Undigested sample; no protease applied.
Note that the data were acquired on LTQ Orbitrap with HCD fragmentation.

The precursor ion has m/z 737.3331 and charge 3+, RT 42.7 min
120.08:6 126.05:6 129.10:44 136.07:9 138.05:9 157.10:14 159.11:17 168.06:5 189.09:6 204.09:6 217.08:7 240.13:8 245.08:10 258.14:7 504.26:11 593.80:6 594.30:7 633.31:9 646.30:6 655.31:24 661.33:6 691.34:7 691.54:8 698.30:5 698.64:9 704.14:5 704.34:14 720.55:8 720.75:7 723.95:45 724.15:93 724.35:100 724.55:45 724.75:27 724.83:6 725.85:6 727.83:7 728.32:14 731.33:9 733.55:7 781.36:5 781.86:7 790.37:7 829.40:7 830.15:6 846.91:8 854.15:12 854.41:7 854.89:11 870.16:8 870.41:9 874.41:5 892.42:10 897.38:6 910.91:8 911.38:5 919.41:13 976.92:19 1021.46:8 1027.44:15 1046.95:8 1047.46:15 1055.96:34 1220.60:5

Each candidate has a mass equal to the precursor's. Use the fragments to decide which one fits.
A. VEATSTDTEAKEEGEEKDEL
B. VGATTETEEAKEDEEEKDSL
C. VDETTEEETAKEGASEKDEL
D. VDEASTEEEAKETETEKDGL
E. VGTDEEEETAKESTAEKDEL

Option E: VGTDEEEETAKESTAEKDEL.

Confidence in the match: 99%
Explained peaks:
a2	129.10
b2	157.10
b3-H2O	240.13
b3	258.14
y4	504.26
y5	633.31
y12^2+	661.33
y6	704.34
y13^2+	725.85
p-H2O^3+	731.33
y14-H2O^2+	781.36
y14-NH3^2+	781.86
y14^2+	790.37
y15^2+	854.89
y8-H2O	874.41
y8	892.42
y16^2+	919.41
y17^2+	976.92
y9	1021.46
y18^2+	1027.44
y19-H2O^2+	1046.95
y19-H2O^2+ isotope	1047.46
y19^2+	1055.96
y11	1220.60